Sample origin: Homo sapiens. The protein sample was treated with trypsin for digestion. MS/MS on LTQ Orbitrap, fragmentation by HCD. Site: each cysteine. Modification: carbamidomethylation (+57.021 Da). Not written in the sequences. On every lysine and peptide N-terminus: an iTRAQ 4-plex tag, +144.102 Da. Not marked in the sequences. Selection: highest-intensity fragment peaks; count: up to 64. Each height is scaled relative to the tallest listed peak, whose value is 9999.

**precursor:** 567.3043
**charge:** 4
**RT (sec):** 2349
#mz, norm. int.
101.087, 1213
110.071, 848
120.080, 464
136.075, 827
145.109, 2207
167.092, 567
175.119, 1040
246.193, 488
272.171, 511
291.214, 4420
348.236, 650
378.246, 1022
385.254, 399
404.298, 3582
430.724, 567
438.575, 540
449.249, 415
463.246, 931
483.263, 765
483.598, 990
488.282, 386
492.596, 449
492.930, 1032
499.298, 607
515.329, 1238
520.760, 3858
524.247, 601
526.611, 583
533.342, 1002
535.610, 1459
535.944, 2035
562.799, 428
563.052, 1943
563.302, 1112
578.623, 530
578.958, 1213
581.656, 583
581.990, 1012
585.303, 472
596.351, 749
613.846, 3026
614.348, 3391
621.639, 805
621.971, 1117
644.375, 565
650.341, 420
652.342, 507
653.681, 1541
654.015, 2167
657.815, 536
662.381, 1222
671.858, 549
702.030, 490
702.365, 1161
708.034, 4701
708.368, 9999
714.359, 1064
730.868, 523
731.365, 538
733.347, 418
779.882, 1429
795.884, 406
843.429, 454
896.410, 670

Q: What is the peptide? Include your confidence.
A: {"YSEKEDKYEEEIK": "99%"}

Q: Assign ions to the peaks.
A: {"136.075": "imm(Y)", "145.109": "whole tag", "291.214": "y1", "404.298": "y2", "463.246": "b5(2+)", "492.596": "b8(3+)", "515.329": "y3-18", "520.760": "b6(2+)", "524.247": "b3", "533.342": "y3", "535.610": "b9(3+)", "535.944": "b9(3+) M+1", "562.799": "precursor-18(4+)", "563.052": "precursor-17(4+)", "563.302": "precursor-17(4+) M+1", "578.623": "b10(3+)", "581.656": "y10(3+)", "581.990": "y10(3+) M+1", "613.846": "y7(2+)", "614.348": "y7(2+) M+1", "621.639": "b11(3+)", "621.971": "b11(3+) M+1", "644.375": "y4-18", "653.681": "y12(3+)", "654.015": "y12(3+) M+1", "662.381": "y4"}